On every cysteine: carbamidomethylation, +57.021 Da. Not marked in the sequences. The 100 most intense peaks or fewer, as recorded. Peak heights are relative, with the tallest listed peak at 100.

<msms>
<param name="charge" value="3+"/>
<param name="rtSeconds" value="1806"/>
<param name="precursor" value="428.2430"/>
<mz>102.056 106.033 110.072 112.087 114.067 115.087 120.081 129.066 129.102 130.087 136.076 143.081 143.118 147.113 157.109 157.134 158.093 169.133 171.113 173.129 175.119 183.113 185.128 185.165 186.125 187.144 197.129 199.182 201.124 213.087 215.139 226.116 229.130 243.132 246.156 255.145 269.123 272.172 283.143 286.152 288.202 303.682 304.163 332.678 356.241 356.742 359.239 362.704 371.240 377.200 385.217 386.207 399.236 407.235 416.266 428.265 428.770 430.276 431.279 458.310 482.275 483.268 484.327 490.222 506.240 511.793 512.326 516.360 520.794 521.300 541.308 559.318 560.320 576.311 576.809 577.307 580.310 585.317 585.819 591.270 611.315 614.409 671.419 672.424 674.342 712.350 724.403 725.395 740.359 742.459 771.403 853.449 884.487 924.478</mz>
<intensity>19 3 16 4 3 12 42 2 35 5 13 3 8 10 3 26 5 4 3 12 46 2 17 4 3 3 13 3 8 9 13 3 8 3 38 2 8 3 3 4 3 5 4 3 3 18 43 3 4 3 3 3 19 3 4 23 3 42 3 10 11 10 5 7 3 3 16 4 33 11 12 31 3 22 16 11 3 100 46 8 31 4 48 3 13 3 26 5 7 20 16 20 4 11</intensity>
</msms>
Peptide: IERLPDEAIAR (confidence 99%)
Precursor error: +2.4 ppm
Neutral mass: 1281.707 Da
Order not shown by the fragments: none
Peak identities: 102.056 (E immonium); 112.087 (R-NH3 immonium); 157.109 (y1-H2O); 157.134 (internal AI-CO); 158.093 (y1-NH3); 175.119 (y1); 185.128 (internal AI); 213.087 (internal PD); 215.139 (a2); 229.130 (y2-NH3); 243.132 (b2); 246.156 (y2); 286.152 (internal ER); 359.239 (y3); 362.704 (b6²⁺); 371.240 (a3); 377.200 (y7-H2O²⁺); 386.207 (y7²⁺); 399.236 (b3); 430.276 (y4); 431.279 (y4+i); 482.275 (internal RLPD); 484.327 (a4); 511.793 (y9-H2O²⁺); 512.326 (b4); 520.794 (y9²⁺); 521.300 (y9²⁺+i); 541.308 (y5-H2O); 559.318 (y5); 560.320 (y5+i); 576.311 (y10-H2O²⁺); 576.809 (y10-H2O²⁺+i); 577.307 (y10-H2O²⁺+2i); 585.317 (y10²⁺); 585.819 (y10²⁺+i); 674.342 (y6); 724.403 (b6); 771.403 (y7); 853.449 (b7); 884.487 (y8); 924.478 (b8)

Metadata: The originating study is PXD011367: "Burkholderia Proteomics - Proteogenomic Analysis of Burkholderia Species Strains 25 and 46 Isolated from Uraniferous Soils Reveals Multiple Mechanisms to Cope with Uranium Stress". Sample organism: Burkholderia sp. H5.7(2011). Sample conditions: strain: SRS-46; genome: SAMN08567954; material: cells; treatment: uranyl nitrate; dose: 1000 µM uranium; time: 1 day; medium: 4 M medium with 0.04% yeast extract. Enzyme: trypsin. The spectra were recorded on Q Exactive.